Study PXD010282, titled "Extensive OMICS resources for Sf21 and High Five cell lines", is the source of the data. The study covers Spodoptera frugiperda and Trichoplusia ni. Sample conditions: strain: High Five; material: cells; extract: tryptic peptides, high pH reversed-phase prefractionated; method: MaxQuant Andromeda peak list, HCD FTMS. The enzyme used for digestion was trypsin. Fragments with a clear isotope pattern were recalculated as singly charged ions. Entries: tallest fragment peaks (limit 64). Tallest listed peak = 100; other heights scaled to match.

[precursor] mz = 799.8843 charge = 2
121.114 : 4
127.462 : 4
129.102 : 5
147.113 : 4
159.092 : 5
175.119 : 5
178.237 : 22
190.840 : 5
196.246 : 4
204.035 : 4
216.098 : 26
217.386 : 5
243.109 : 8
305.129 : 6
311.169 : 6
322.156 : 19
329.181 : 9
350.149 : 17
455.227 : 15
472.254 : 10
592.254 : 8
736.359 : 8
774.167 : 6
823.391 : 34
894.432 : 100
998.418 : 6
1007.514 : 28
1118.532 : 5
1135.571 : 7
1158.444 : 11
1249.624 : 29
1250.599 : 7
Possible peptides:
* WYNQIASYTPAER, 0.99
Modified residues: none; Molecular formula: C73H103N19O22; Monoisotopic mass: 1597.7525 Da; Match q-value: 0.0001; Observed mass: 1597.754 Da; Order not fixed by the main ion series: W1-Y2, Y8-T9, P10-E12
Ion assignments: 894.432 [y8]; 823.391 [y7]; 1249.624 [y11]; 1007.514 [y9]; 322.156 [a2]; 350.149 [b2]; 455.227 [y4-17]; 472.254 [y4]; 243.109 [int NQ]; 592.254 [b4]; 736.359 [y6]; 1135.571 [y10]; 1118.532 [y10-17]; 159.092 [immonium W]; 175.119 [y1]